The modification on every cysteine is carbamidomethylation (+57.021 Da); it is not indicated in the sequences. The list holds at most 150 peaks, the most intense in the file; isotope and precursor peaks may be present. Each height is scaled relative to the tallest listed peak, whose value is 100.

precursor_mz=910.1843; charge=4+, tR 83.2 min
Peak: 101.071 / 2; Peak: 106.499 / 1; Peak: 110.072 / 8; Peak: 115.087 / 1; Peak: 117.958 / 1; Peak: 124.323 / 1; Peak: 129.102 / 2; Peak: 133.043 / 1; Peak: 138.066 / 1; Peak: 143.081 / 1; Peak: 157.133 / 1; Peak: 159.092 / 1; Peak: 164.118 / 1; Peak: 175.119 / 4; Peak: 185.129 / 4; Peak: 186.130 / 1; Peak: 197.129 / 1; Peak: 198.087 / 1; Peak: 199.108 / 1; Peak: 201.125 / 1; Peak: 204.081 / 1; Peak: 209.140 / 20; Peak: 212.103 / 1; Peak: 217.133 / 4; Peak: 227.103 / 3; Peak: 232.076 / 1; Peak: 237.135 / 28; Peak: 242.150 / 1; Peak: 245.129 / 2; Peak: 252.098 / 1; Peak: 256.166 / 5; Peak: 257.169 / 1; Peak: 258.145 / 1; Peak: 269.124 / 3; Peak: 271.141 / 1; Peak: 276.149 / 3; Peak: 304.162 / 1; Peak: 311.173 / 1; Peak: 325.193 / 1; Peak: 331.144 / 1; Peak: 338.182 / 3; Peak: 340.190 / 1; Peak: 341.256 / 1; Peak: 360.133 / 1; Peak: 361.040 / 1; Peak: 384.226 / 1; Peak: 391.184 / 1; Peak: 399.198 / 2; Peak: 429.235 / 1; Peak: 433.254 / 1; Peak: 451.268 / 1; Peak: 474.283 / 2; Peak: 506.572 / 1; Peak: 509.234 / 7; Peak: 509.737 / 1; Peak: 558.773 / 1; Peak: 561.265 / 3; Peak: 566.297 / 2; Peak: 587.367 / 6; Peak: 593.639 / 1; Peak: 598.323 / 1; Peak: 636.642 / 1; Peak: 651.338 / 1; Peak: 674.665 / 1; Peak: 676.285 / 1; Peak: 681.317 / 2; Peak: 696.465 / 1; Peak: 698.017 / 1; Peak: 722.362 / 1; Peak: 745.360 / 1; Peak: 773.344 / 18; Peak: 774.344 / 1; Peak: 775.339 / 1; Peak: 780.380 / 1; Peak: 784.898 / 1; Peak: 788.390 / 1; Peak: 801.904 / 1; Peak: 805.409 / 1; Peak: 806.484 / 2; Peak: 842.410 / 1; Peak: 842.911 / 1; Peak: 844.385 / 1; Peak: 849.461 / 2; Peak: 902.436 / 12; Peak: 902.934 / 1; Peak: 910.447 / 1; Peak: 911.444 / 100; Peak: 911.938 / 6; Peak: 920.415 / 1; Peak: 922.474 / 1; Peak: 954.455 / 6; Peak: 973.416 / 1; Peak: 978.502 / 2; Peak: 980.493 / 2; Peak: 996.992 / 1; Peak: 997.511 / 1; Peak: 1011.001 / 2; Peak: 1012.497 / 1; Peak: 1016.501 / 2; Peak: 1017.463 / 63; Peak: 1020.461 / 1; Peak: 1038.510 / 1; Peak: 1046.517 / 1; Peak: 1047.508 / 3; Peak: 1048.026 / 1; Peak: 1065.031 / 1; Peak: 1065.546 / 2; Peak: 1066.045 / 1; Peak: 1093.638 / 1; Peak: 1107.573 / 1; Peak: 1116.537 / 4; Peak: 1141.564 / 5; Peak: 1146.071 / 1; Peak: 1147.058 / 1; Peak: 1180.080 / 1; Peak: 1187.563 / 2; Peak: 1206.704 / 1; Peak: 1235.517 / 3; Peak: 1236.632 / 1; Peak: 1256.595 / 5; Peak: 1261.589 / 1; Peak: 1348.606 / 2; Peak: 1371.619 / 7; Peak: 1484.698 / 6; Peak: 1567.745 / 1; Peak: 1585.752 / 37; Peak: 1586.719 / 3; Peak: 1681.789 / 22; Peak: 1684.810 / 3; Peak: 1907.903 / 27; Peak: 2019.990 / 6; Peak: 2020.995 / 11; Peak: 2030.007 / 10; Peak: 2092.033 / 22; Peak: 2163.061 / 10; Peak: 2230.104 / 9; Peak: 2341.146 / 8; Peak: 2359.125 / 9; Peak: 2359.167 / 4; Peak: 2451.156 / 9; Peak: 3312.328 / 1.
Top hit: KLVELILHM(ox)DDDQDPELAAQCAVPFPDQEER
Confidence in the match: firm, 99%
Formula: C156H245N41O55S2 | Theoretical neutral mass: 3636.7076 Da | Share of listed intensity explained: 42% | Bonds covered: 18 of 30 | Source protein: Dynein axonemal heavy chain 7 (Dhc36C, A0A6H2EJG3) | Taxon: Drosophila melanogaster | Order taken from the database: K1-V3, E4-I6, L7-M9, D10-D14, P15-E16, Q28-E29
Explained peaks: {"175.119": "y1", "304.162": "y2", "561.265": "y4", "676.285": "y5", "773.344": "y6", "920.415": "y7", "1017.463": "y8", "509.234": "y8(2+)", "1116.537": "y9", "558.773": "y9(2+)", "1187.563": "y10", "341.256": "b3", "696.465": "b6", "1093.638": "b9", "1681.789": "b14", "1907.903": "b16", "954.455": "b16(2+)", "636.642": "b16(3+)", "2020.995": "b17", "1011.001": "b17(2+)", "2092.033": "b18", "1046.517": "b18(2+)", "698.017": "b18(3+)", "2163.061": "b19", "1146.071": "b20(2+)", "2451.156": "b21", "1261.589": "b22(2+)", "115.087": "AA-CO internal", "143.081": "AA internal", "157.133": "LA-CO internal", "185.129": "LA internal", "197.129": "VP internal", "199.108": "PE-CO internal", "204.081": "CA-CO internal", "217.133": "PF-CO internal", "227.103": "PE internal", "232.076": "CA internal", "245.129": "PF internal", "256.166": "LAA internal", "271.141": "AAQ internal", "331.144": "CAV internal", "340.190": "PEL internal", "360.133": "AQC internal", "384.226": "LAAQ internal", "101.071": "imm(Q)", "110.072": "imm(H)", "133.043": "imm(C(cam))", "186.130": "LA internal M+1", "257.169": "LAA internal M+1", "509.737": "y8(2+) M+1", "774.344": "y6 M+1"}

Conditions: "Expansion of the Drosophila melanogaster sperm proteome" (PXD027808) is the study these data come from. Sampled organism(s): Drosophila melanogaster. Experimental condition: strain: w1118; material: sperm from seminal vesicles; time: 7 days old; medium: cornmeal medium. The proteins were cleaved with trypsin. The experiment used Q Exactive as its mass spectrometer.